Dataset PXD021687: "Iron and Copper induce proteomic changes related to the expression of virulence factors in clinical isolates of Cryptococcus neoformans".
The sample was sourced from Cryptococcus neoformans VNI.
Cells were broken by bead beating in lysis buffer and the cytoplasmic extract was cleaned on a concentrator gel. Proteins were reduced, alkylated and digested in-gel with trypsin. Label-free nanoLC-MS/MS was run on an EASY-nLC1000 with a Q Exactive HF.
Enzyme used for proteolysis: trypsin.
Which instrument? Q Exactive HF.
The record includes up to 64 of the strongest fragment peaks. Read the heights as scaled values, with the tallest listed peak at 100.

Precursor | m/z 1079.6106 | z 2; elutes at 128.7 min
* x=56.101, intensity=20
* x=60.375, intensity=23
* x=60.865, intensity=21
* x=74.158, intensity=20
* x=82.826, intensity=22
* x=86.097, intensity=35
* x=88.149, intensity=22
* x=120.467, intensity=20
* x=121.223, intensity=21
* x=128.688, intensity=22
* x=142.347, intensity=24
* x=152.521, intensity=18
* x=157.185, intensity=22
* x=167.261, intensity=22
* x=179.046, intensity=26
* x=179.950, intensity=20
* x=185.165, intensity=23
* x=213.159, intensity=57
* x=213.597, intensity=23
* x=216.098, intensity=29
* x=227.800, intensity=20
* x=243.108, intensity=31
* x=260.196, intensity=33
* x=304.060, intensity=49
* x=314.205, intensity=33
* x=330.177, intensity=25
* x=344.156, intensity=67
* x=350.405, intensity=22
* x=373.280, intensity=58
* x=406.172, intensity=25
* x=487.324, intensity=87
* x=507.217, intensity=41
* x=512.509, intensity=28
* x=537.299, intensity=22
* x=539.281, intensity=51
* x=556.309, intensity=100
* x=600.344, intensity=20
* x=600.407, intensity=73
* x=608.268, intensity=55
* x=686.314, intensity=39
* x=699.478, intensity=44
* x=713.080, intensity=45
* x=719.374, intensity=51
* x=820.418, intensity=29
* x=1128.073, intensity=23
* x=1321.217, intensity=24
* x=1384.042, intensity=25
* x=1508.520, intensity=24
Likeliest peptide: LVTNQYTPLDNTVVLNLIK - 99%
Mods: none | Calculated monoisotopic mass: 2157.2045 Da | Species: Cryptococcus neoformans | Precursor neutral mass: 2157.207 Da | Residues the ladder does not order: L1-V2, N4-Q5, P8-V13, I18-K19
Ions assigned:
- 86.097: Imm-L/I
- 185.165: a2+
- 213.159: b2+
- 216.098: int TN
- 243.108: int NQ
- 260.196: y2+
- 314.205: b3+
- 344.156: int TNQ
- 373.280: y3+
- 406.172: int NQY
- 487.324: y4+
- 507.217: int TNQY
- 539.281: b5-NH3+
- 556.309: b5+
- 600.407: y5+
- 699.478: y6+
- 719.374: b6+
- 820.418: b7+